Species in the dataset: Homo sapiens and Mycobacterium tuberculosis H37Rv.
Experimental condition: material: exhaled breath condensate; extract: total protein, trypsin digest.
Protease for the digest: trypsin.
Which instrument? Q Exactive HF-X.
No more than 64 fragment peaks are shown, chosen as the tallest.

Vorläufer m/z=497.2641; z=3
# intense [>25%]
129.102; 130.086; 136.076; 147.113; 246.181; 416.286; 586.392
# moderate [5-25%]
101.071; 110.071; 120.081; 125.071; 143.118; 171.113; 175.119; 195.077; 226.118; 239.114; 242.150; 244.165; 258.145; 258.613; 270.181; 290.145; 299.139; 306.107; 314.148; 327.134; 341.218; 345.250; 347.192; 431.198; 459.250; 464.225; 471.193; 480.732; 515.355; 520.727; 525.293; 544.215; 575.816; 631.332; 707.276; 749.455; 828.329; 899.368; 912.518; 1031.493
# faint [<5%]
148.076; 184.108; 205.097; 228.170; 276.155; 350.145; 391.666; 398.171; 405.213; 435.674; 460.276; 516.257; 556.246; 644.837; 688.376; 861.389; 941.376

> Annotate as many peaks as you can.
y1 = 147.113 | y2 = 246.181 | y3 = 345.250 | y4 = 416.286 | y5 = 515.355 | y6 = 586.392 | y7 = 749.455 | y8 = 912.518 | y9^2 = 525.293 | y10^2 = 575.816 | y12^2 = 688.376 | y12^3 = 459.250 | y1-18 = 129.102 | y1-17 = 130.086 | y2-18 = 228.170 | y11-17^2 = 631.332 | b2-17 = 195.077 | a2 = 184.108 | int(AV-28) = 143.118 | int(AV) = 171.113 | int(PQ) = 226.118 | int(TH) = 239.114 | int(AVA) = 242.150 | int(VAV) = 270.181 | int(YY-28) = 299.139 | int(YY) = 327.134 | int(AVAV) = 341.218 | int(YYA) = 398.171 | int(YAVA) = 405.213 | int(PQTH) = 464.225 | imm. Q = 101.071 | imm. H = 110.071 | imm. Y = 136.076

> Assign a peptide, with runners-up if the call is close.
NPQTHYYAVAVVK (0.99)